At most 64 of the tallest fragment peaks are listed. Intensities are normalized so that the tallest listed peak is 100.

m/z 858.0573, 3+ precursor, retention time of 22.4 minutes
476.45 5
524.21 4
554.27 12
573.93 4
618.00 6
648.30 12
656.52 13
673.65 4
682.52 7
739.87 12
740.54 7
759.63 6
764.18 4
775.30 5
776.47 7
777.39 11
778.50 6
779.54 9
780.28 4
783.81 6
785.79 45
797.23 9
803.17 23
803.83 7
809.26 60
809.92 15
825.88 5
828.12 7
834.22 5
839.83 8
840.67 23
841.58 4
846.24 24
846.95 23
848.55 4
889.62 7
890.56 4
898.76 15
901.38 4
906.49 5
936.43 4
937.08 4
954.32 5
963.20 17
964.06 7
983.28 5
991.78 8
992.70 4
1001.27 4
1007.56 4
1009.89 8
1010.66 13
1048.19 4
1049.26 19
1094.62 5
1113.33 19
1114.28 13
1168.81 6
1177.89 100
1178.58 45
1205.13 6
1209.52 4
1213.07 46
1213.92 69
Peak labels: 648.30 (y6+); 777.39 (y7+ +E); 906.49 (y8+ +E); 1007.56 (y9+ +T); 1209.52 (y11+ +DS); 554.27 (b5+); 618.00 (b12++); 682.52 (b13++ +E); 739.87 (b14++ +D); 898.76 (b17++ +STE); 963.20 (b18++ +E); 991.78 (b19++ +G); 1049.26 (b20++ +D); 1113.33 (b21++ +K); 1177.89 (b22++ +E); 785.79 (b22+++); 1213.07 (b23++ +A); 809.26 (b23+++); 778.50 (y7+ 13C)
Best hit: KPEAQPPVAQTSEDSTEEGDKEAE (prob. 99%)
Chemical formula: C105H166N28O47
Backbone bonds with an ion: 13 of 23
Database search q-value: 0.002
Neutral mass: 2571.150 Da

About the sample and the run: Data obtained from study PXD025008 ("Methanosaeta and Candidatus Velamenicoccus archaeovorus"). Conditions of this sample: run type: fraction series; organism: Methanosaeta and Candidatus Velamenicoccus archaeovorus (enrichment culture); material: cells; medium: methanogenic medium with limonene as carbon source; fraction: gel slice 10. Protease: trypsin. The fragmentation method was CID, and the measurements were made on LTQ Orbitrap Velos. Low-resolution MS/MS; allow 0.5 m/z on fragment masses.